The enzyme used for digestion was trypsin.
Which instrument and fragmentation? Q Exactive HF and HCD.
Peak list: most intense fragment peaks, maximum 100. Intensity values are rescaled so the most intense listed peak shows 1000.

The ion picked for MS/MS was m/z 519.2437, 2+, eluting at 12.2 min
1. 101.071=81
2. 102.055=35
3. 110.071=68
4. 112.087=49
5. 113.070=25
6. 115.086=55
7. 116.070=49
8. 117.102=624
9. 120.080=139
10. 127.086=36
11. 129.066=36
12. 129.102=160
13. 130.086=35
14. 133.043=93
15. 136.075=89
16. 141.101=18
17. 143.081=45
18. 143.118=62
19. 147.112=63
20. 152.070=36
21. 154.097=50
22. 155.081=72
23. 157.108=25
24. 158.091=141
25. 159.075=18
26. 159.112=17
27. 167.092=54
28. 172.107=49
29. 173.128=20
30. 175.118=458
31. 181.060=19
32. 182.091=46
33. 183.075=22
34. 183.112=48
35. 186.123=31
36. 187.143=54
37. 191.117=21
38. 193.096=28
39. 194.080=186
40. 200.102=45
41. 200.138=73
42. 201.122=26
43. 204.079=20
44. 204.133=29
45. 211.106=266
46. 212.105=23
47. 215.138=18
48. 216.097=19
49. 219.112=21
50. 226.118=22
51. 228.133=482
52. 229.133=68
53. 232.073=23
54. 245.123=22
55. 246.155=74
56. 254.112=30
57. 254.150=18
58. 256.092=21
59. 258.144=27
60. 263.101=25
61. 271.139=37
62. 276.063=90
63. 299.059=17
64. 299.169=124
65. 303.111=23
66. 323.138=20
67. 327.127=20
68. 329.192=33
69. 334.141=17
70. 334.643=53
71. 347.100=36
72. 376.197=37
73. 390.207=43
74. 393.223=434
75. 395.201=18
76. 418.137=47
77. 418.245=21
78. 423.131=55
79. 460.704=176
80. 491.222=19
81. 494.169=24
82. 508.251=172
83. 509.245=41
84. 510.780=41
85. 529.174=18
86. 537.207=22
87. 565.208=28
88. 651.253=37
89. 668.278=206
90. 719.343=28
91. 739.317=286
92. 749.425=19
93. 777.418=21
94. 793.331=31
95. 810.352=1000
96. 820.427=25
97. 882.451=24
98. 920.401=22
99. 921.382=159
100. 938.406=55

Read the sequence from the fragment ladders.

Precursor m/z = 519.2437, charge = 2+, neutral mass = 1036.473 Da.

y series, C-terminal end first, starting from the mass of water plus a proton (19.018):
y1 175.118: +156.100 = R
y2 246.155: +71.037 = A
y3 393.223: +147.068 = F
y4 508.251: +115.028 = D
y5 668.278: +160.027 = C(+57.02)
y6 739.317: +71.039 = A
y7 810.352: +71.035 = A
y8 938.406: +128.054 = Q
Taking the last y ion from MH+ leaves 99.07 = V

b ladder, read from the N-terminal end, beginning with a proton (1.007):
b2 228.133: +227.126 = a gap that may be A + R, or L/I + N, or Q + V (this step gives no order)
b3 299.169: +71.036 = A

VQAAC(cam)DFAR matches; calculated mass 1036.476 Da.

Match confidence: 99%
Explained peaks:
mz,ion
175.118,y1 +R
246.155,y2 +A
393.223,y3 +F
508.251,y4 +D
668.278,y5 +C(cam)
334.643,y5(2+)
739.317,y6 +A
810.352,y7 +A
938.406,y8 +Q
228.133,b2 +VQ
299.169,b3 +A
157.108,y1-H2O
158.091,y1-NH3
376.197,y3-NH3
491.222,y4-NH3
651.253,y5-NH3
793.331,y7-NH3
920.401,y8-H2O
921.382,y8-NH3
460.704,y8-H2O(2+)
211.106,b2-NH3
200.138,a2
115.086,internal AA-CO
143.081,internal AA
172.107,internal QA-CO
191.117,internal FA-CO
200.102,internal QA
204.079,internal AC(cam)-CO
219.112,internal FA
232.073,internal AC(cam)
263.101,internal DF
271.139,internal QAA
276.063,internal C(cam)D
303.111,internal AAC(cam)
334.141,internal DFA
347.100,internal AC(cam)D
418.137,internal AAC(cam)D
423.131,internal C(cam)DF
494.169,internal AC(cam)DF
101.071,imm Q
112.087,imm R-NH3
120.080,imm F
133.043,imm C(cam)